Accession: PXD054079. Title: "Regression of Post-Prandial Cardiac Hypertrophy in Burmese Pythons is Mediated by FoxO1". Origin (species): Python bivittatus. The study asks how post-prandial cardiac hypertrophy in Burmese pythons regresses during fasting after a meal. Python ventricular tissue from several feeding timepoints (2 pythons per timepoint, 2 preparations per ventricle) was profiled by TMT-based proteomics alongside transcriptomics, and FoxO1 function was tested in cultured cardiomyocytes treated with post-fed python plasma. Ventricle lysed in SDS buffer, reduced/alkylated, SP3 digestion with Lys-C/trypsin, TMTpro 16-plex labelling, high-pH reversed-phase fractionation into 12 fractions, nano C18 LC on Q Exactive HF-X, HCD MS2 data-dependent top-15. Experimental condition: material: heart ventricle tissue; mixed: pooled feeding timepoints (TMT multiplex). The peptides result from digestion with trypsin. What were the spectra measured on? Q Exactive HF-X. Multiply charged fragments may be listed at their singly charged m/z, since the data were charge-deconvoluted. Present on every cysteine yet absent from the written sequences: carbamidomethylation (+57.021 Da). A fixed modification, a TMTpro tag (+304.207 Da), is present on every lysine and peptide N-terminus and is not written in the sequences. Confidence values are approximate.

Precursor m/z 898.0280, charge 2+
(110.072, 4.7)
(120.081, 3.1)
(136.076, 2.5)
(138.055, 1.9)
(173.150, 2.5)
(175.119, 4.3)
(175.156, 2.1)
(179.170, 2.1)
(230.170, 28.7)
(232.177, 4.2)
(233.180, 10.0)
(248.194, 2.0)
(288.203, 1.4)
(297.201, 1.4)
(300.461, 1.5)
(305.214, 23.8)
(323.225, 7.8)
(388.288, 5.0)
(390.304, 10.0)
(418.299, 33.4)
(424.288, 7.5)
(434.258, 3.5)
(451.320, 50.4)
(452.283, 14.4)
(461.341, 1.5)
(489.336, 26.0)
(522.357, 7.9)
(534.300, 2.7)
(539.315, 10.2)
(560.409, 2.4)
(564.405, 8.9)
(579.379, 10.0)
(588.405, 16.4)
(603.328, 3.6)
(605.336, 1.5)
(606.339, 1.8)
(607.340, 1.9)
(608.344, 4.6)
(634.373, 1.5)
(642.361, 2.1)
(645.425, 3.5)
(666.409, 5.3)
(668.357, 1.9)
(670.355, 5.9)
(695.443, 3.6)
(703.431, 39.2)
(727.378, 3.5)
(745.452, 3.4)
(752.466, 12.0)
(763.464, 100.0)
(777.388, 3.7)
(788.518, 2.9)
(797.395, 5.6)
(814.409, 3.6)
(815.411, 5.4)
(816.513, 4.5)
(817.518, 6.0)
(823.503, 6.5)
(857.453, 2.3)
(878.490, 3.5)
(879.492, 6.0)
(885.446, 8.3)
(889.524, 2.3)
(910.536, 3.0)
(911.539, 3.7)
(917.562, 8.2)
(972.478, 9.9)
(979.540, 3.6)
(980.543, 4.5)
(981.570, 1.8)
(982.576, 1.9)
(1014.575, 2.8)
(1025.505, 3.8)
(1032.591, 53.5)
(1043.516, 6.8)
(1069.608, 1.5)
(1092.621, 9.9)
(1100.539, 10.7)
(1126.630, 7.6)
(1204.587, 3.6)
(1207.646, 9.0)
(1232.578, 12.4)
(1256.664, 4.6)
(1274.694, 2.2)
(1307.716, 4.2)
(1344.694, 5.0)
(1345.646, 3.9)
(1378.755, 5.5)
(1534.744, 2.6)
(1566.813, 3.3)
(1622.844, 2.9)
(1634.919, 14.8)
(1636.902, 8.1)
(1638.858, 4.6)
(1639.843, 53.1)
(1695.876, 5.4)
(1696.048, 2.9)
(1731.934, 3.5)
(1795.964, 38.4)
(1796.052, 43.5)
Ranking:
  LAVDITDPSGAK - very high
Mods: only the fixed ones
Theoretical neutral mass: 1794.0384 Da
Source protein: Interleukin-1 receptor-associated kinase 4 (IRAK4, A0A9F2KVA3)
Residues: 35-46
Neutral mass: 1794.041 Da
Matched peaks:
305.214 → cleaved tag
390.304 → a(1)
418.299 → b(1)
451.320 → y(1)
461.341 → a(2)
489.336 → b(2)
522.357 → y(2)
560.409 → a(3)
579.379 → y(3)
588.405 → b(3)
666.409 → y(4)
703.431 → b(4)
745.452 → y(5)-H2O
763.464 → y(5)
788.518 → a(5)
816.513 → b(5)
878.490 → y(6)
917.562 → b(6)
979.540 → y(7)
1014.575 → b(7)-H2O
1032.591 → b(7)
1092.621 → y(8)
1207.646 → y(9)